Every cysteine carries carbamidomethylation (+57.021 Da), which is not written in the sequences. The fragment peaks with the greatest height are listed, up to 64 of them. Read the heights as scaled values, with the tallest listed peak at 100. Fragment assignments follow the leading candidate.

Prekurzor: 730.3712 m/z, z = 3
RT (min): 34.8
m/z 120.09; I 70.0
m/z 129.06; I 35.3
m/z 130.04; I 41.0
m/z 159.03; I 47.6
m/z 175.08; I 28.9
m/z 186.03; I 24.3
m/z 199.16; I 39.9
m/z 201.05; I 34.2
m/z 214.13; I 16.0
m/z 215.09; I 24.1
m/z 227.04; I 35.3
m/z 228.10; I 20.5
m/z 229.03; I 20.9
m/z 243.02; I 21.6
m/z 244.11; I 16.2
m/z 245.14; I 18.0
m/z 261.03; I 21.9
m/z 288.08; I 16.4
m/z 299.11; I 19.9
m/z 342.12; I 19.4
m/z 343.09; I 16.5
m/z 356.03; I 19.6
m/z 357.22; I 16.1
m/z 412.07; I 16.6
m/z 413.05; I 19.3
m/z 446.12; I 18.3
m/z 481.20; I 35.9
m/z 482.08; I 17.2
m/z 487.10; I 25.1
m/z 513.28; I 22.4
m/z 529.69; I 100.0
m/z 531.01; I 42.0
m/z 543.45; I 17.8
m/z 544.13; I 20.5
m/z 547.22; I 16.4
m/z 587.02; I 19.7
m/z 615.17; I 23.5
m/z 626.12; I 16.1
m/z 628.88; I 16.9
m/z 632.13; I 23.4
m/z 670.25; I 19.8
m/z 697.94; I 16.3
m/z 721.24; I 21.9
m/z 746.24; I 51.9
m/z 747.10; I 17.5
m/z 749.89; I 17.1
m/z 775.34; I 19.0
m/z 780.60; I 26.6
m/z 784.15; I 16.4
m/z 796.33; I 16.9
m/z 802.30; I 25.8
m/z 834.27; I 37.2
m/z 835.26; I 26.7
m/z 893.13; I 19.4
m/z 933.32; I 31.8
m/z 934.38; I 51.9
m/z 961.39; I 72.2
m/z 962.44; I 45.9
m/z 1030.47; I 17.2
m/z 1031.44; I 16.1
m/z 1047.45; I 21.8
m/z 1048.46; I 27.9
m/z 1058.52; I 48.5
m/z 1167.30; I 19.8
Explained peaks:
  175.08 y1 +R
  961.39 y8
  481.20 y8(2+)
  1058.52 y9 +P
  529.69 y9(2+)
  413.05 b4
  544.13 b5 +M
  934.38 b18(2+)
  775.34 y6-18
  615.17 b12(2+) or a6
  120.09 imm. F
  159.03 imm. W
  962.44 y8 13C
Interpretation: VANQMVASWSGPPAMLNIFR
Certainty: probable, 90%
Chemical formula: C98H153N27O26S2
Monoisotopic mass: 2188.0922 Da
Cleavages seen: 6 of 19
From protein: Transcription initiation factor TFIID subunit 2 (Taf2, Q24325)
Organism: Drosophila melanogaster

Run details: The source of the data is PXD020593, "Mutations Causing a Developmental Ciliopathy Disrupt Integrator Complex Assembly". The study's record names Drosophila melanogaster and Homo sapiens. Recorded for this sample: strain: S2. The protein sample was treated with trypsin for digestion. Instrument of acquisition: Orbitrap Fusion. Expect fragment mass errors of up to 0.5 m/z.